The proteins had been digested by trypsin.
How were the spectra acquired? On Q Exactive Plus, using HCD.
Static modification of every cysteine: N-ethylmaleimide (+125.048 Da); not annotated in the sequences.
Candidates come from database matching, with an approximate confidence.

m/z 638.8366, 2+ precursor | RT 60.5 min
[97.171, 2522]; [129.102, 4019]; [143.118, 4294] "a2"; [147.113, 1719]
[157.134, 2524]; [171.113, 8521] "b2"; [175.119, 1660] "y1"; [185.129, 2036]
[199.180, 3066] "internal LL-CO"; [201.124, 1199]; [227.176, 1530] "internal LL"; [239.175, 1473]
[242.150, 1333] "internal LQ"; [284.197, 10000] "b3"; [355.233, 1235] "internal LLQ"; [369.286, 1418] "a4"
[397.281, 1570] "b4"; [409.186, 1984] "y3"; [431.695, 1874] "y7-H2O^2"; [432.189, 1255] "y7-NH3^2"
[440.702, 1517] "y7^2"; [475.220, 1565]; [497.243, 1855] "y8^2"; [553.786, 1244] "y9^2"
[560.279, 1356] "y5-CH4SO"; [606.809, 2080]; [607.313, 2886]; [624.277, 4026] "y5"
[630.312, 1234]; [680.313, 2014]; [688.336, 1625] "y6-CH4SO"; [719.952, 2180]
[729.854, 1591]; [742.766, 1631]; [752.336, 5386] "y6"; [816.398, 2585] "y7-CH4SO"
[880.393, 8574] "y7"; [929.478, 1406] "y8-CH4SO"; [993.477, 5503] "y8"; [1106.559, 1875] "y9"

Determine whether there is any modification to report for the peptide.
Yes. Reportable: oxidation on M10.

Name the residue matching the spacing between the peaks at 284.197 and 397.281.
Here the gap is 113.084, a match for leucine or isoleucine (L/I) with its residue mass of 113.084.

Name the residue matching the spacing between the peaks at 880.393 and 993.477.
gap=113.084; residue=leucine or isoleucine (L/I); residue mass=113.084

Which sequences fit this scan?
AVLLQQSQSM(+15.99)R, probability 99%

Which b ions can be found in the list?
b2, b3 and b4.